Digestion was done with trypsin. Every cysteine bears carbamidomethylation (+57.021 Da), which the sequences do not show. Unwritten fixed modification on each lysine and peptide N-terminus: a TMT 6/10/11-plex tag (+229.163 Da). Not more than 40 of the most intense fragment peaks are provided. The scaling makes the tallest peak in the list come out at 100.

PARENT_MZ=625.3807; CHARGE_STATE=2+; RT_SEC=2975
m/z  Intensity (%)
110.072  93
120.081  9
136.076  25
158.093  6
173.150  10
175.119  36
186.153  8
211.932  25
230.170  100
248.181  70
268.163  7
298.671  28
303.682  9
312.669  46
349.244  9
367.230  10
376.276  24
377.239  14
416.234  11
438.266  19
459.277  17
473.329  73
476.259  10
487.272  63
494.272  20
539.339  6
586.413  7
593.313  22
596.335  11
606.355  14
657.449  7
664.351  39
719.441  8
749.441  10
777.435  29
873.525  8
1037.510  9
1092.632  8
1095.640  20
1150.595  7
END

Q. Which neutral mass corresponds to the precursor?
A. Multiplying (m/z − 1.00728) by 2 gives a neutral mass of 1248.747 Da.

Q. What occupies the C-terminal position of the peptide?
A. Residue: lysine (K).

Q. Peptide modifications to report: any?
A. None.

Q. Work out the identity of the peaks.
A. whole tag at 230.170, y2 at 473.329, b4 at 664.351, b5 at 777.435, y1 at 376.276, b3 at 593.313, b1 at 377.239, a5 at 749.441, Imm-F at 120.081, a1 at 349.244, y6 at 873.525, y4 at 657.449, y3 at 586.413

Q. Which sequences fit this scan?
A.
  FSEALPK, 0.99